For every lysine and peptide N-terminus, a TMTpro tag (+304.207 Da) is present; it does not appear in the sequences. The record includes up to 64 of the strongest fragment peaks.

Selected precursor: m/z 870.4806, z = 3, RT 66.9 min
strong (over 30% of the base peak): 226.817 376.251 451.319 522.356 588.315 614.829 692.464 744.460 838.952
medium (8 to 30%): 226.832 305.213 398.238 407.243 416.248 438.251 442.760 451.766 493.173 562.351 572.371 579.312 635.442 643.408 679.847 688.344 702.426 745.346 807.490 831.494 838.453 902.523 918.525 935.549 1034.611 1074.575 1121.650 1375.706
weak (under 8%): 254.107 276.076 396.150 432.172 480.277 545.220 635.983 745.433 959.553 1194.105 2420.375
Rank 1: APVATSAGDTAEISVQDGIAK, secure, 99%
Chemical formula: C100[13C]14H191N25[15N]4O39
Theoretical neutral mass: 2608.4205 Da
Precursor error: -0.2 ppm
Protein: Uncharacterized protein (Bd0991, Q6MP73)
Neutral mass: 2608.420 Da
Termini: one end was not made by the enzyme
Order taken from the database: P2-V3, T10-E12
Annotation: 451.32 -> y1 +K, 522.36 -> y2 +A, 635.44 -> y3 +I, 692.46 -> y4 +G, 807.49 -> y5 +D, 935.55 -> y6 +Q, 1034.61 -> y7 +V, 1121.65 -> y8 +S, 376.25 -> b1 +A, 572.37 -> b3 +PV, 643.41 -> b4 +A, 744.46 -> b5 +T, 831.49 -> b6 +S, 902.52 -> b7 +A, 959.55 -> b8 +G, 1074.58 -> b9 +D, 1375.71 -> b12 +TAE, 918.53 -> y6-NH3, 305.21 -> intact tag

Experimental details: The digestion used trypsin. Which instrument? Orbitrap Fusion Lumos.